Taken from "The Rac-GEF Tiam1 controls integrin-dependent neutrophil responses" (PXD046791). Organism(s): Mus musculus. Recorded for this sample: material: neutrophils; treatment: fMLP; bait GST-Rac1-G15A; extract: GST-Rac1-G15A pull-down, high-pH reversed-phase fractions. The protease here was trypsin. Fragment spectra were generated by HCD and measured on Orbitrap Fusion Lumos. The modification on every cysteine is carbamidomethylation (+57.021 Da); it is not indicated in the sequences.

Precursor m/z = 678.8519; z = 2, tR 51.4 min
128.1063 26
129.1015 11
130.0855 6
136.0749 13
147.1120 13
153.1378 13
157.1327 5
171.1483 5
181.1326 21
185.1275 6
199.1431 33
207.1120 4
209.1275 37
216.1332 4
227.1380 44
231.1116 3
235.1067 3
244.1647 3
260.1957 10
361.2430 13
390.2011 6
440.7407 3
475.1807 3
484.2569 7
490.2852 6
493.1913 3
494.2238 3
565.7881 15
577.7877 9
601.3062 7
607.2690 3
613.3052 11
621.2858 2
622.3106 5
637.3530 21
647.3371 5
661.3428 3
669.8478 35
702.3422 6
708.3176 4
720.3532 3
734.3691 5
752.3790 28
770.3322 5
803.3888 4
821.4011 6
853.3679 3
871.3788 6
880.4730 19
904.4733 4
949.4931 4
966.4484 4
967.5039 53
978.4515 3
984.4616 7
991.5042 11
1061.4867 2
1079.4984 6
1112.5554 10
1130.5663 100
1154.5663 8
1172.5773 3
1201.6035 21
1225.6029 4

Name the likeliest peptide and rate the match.
(ac)-IAYSKDFETLK
Assignment confidence: 85%
Runners-up: something unlisted (15%)

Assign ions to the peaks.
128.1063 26 a1
129.1015 11 y1-H2O
130.0855 6 y1-NH3
136.0749 13 immonium Y
147.1120 13 y1
153.1378 13 ?
157.1327 5 ?
171.1483 5 ?
181.1326 21 ?
185.1275 6 ?
199.1431 33 a2
207.1120 4 int(AY-CO)
209.1275 37 b2-H2O
216.1332 4 int(SK)
227.1380 44 b2
231.1116 3 ?
235.1067 3 int(AY)
244.1647 3 ?
260.1957 10 y2
361.2430 13 y3
390.2011 6 b3
440.7407 3 y7 2+
475.1807 3 ?
484.2569 7 y8 2+
490.2852 6 y4
493.1913 3 int(DFET)
494.2238 3 int(YSKD)
565.7881 15 y9 2+
577.7877 9 ?
601.3062 7 y10 2+
607.2690 3 ?
613.3052 11 ?
621.2858 2 ?
622.3106 5 ?
637.3530 21 y5
647.3371 5 ?
661.3428 3 ?
669.8478 35 p-H2O 2+
702.3422 6 b6-H2O
708.3176 4 ?
720.3532 3 b6
734.3691 5 y6-H2O
752.3790 28 y6
770.3322 5 ?
803.3888 4 ?
821.4011 6 ?
853.3679 3 ?
871.3788 6 ?
880.4730 19 y7
904.4733 4 ?
949.4931 4 y8-H2O
966.4484 4 ?
967.5039 53 y8
978.4515 3 b8-H2O
984.4616 7 ?
991.5042 11 ?
1061.4867 2 ?
1079.4984 6 b9-H2O
1112.5554 10 y9-H2O
1130.5663 100 y9
1154.5663 8 ?
1172.5773 3 ?
1201.6035 21 y10
1225.6029 4 ?

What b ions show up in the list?
b2, b3 and b6.